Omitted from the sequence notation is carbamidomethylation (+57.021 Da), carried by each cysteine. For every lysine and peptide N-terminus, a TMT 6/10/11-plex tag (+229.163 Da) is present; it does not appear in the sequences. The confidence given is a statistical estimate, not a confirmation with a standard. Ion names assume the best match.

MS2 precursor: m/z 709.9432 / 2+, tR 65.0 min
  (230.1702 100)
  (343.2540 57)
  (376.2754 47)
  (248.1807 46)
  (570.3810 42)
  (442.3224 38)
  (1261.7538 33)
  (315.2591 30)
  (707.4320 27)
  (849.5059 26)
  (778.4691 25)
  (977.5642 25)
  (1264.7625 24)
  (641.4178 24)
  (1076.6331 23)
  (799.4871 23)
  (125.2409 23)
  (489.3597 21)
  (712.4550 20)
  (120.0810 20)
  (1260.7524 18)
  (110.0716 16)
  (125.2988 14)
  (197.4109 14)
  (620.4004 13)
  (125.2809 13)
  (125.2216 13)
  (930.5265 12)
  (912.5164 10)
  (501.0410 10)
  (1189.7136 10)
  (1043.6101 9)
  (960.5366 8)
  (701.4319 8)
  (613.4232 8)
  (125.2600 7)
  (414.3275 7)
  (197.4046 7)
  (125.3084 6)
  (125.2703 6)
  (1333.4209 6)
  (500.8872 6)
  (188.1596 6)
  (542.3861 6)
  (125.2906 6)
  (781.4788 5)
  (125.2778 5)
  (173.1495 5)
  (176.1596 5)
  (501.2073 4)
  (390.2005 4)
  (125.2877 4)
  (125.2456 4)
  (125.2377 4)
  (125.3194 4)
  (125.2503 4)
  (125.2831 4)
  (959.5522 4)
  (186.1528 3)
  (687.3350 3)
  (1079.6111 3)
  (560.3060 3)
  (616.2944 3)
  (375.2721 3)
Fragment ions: 230.1702 -> tag ion | 343.2540 -> b1+ | 376.2754 -> y1+ | 570.3810 -> b3+ | 442.3224 -> b2+ | 315.2591 -> a1+ | 707.4320 -> y4+ | 849.5059 -> y6+ | 778.4691 -> y5+ | 977.5642 -> y7+ | 641.4178 -> b4+ | 1076.6331 -> y8+ | 799.4871 -> b6+ | 489.3597 -> y2+ | 712.4550 -> b5+ | 620.4004 -> y3+ | 930.5265 -> b7+ | 912.5164 -> b7-H2O+ | 1043.6101 -> b8+ | 960.5366 -> y7-NH3+ | 701.4319 -> p-NH3++ | 613.4232 -> a4+ | 414.3275 -> a2+ | 542.3861 -> a3+ | 781.4788 -> b6-H2O+ | 959.5522 -> y7-H2O+
Putative peptide: LVQAASMLK - 99%
Formula: C58[13C]8H117N13[15N]2O16S
Calculated monoisotopic mass: 1417.8733 Da
Precursor mass error: -1.0 ppm
Explained intensity: 63%
Bonds covered: 8 of 8
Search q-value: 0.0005
Protein: Vinculin (VCL, A0A8C5CMJ8)
Position in protein: 88-96
Measured neutral mass: 1417.872 Da

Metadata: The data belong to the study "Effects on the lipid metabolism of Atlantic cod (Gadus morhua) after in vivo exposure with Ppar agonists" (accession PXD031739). In terms of species, the sample is from Gadus morhua. The enzyme used for digestion was trypsin. Measured on Q Exactive (HCD).